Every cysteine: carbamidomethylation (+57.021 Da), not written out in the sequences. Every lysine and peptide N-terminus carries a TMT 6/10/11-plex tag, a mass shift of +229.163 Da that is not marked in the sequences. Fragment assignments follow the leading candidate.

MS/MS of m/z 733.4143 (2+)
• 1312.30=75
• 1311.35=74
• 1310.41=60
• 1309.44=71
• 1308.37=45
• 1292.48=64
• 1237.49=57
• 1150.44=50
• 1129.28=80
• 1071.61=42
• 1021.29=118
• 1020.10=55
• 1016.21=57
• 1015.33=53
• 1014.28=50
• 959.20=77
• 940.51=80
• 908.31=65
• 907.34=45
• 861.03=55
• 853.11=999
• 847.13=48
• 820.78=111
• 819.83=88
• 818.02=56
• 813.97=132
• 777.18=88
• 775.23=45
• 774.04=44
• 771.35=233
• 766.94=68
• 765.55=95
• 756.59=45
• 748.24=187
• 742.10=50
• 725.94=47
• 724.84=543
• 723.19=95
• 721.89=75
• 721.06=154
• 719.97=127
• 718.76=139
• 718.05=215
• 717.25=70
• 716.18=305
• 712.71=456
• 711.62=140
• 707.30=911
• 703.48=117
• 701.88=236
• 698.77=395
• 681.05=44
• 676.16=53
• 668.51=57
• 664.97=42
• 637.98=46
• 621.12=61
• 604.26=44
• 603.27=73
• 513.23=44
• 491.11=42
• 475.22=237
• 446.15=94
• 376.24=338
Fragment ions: precursor-H2O^2 = 724.84, b2 = 446.15, b7-H2O = 940.51
Potential peptides:
* SELTNLAGLYR | 0.90
Molecular formula: C62[13C]4H109N16[15N]O20
Cleavages seen: 1 of 10
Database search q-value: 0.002
From protein: DnaJ homolog subfamily C member 18 (Dnajc18, Q9CZJ9)
Species: Mus musculus
Precursor neutral mass: 1464.814 Da

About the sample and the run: Organism: Mus musculus. Protease for the digest: trypsin. Fragmentation type: CID. Fragment tolerance: 0.5 m/z.